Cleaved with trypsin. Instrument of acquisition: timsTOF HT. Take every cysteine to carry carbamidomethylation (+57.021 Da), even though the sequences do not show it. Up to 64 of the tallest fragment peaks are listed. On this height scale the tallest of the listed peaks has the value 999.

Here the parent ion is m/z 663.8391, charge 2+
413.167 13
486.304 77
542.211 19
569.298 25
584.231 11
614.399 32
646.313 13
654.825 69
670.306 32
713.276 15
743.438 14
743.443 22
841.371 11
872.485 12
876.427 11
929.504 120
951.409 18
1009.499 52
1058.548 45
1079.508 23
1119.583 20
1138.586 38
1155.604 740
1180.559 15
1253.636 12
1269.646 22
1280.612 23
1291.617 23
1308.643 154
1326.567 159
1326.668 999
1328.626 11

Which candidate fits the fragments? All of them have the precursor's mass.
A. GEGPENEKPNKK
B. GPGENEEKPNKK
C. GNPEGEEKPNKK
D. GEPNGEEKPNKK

Candidate C: GNPEGEEKPNKK. How many b and y ions match? 8 for A, 9 for B, 12 for C and 10 for D.

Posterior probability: 0.99
Annotation: 1326.668 [precursor], 1155.604 [y10], 929.504 [y8], 486.304 [y4], 654.825 [precursor-H2O 2+], 1058.548 [y9], 1138.586 [y10-NH3], 670.306 [int. PEGEEK], 614.399 [y5], 569.298 [y10-H2O 2+], 1269.646 [y11], 743.443 [y6], 542.211 [int. PEGEE], 713.276 [b7], 1180.559 [b11], 413.167 [int. PEGE], 872.485 [y7], 584.231 [b6], 841.371 [b8]